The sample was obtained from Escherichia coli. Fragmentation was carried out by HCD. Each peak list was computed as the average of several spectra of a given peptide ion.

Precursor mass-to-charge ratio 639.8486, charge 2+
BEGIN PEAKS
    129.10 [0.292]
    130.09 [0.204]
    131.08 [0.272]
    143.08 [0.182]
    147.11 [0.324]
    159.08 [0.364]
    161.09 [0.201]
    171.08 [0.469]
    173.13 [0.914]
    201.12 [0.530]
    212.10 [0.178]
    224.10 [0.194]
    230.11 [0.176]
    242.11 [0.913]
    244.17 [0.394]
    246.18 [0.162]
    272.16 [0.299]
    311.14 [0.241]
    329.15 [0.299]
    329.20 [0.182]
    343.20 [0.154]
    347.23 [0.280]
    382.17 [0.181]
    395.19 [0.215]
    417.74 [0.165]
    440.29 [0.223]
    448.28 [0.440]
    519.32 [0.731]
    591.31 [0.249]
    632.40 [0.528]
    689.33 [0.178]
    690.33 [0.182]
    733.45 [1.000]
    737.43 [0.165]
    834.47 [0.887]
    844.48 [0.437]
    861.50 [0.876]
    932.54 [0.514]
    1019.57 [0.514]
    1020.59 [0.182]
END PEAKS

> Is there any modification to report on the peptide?
No, none to report.

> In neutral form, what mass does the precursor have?
(m/z − 1.00728) × 2 = 1277.683 Da.

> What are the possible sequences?
ASTSAQTIATTVK
Confidence: 0.99

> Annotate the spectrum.
733.45 y7+ | 173.13 TV-CO internal | 242.11 b3-H2O+ | 861.50 y8+ | 519.32 y5+ | 201.12 TV internal | 632.40 y6+ | 932.54 y9+ | 1019.57 y10+ | 448.28 y4+ | 844.48 y8-NH3+ | 159.08 b2+ | 147.11 y1+ | 329.15 b4-H2O+ | 129.10 y1-H2O+ | 347.23 y3+ | 131.08 a2+ | 130.09 y1-NH3+ | 1020.59 y10+ M+1 | 212.10 QT-H2O internal | 230.11 QT internal | 246.18 y2+ | 343.20 QTI internal

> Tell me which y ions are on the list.
y1, y2, y3, y4, y5, y6, y7, y8, y9 and y10.

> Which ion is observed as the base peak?
It is y7+ at m/z 733.45: the last 7 residues (TIATTVK), charge 1+.